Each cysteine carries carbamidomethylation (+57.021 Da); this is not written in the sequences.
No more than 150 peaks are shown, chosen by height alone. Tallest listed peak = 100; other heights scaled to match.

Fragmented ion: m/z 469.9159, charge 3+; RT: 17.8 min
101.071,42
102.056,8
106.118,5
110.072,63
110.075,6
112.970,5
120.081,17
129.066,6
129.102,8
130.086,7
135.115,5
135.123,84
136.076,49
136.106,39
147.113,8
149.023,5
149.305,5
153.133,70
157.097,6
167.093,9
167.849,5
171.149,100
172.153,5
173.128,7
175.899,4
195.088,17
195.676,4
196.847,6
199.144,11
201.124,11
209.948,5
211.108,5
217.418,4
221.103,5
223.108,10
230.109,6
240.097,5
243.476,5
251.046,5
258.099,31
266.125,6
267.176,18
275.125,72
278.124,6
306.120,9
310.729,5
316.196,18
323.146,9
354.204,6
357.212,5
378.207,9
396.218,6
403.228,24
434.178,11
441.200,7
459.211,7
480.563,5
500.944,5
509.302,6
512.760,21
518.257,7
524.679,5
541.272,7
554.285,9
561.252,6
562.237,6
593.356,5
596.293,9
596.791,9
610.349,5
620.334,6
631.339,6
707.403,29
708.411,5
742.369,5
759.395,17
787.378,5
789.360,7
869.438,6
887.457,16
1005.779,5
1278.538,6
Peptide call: VVQGHQQLDSYK[Label:13C(6)]
Confidence in the match: 99%
Monoisotopic mass: 1406.7250 Da
Mass error: +0.6 ppm
Intensity explained: 57%
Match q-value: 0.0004
Source protein: Ubiquitin-like modifier-activating enzyme 1 (Uba1, Q02053)
Residues: 912-923
Stretches of unproven order: none
Ions assigned: a2 = 171.149, y1-H2O = 135.123, y1 = 153.133, H immonium = 110.072, Y immonium = 136.076, Q immonium = 101.071, y1-NH3 = 136.106, y3 = 403.228, y8++ = 512.760, y2 = 316.196, y6 = 759.395, int(GH) = 195.088, y7 = 887.457, b2 = 199.144, y10-NH3++ = 596.791, int(QGH) = 323.146, int(GH-CO) = 167.093, y10-H2O++ = 596.293, y4 = 518.257, y9++ = 541.272, y5 = 631.339, int(HQ) = 266.125, y7-H2O = 869.438, a2 M+1 = 172.153, y6-NH3 = 742.369

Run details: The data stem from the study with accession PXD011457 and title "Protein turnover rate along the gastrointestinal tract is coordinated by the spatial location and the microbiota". Source organism: Mus musculus. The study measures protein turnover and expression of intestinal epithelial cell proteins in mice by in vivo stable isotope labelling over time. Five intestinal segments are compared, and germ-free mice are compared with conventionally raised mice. Conditions of this sample: treatment: germ-free. Protease: trypsin. Method used for fragmentation: HCD.